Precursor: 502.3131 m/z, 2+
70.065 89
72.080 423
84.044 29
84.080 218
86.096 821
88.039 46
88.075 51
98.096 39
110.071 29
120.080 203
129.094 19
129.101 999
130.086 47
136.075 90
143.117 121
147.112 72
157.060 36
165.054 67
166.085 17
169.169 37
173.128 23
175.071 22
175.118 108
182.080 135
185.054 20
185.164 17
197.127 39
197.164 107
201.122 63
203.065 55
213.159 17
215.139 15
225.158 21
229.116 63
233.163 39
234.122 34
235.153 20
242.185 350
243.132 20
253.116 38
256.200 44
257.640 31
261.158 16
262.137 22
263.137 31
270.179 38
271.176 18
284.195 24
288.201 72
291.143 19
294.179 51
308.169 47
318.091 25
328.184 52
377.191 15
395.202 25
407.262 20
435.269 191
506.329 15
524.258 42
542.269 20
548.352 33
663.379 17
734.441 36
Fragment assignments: 72.080 [imm V] | 84.044 [imm E-H2O] | 84.080 [imm K-NH3] | 86.096 [imm L/I] | 120.080 [imm F] | 129.101 [a1] | 130.086 [y1-NH3] | 147.112 [y1] | 185.164 [IV-CO internal] | 201.122 [VE-CO internal] | 213.159 [IV internal] | 229.116 [VE internal] | 233.163 [LF-CO internal] | 242.185 [a2] | 261.158 [LF internal] | 270.179 [b2] | 294.179 [y2] | 328.184 [VEV internal] | 407.262 [y3] | 506.329 [y4] | 734.441 [y6]
Ranking:
- [+57.0215]-VIVEVLFK [0.55]
Neutral mass: 1002.612 Da

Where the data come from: Sample details: genotype: wild type. Cleavage enzyme: trypsin. The data were collected using HCD fragmentation.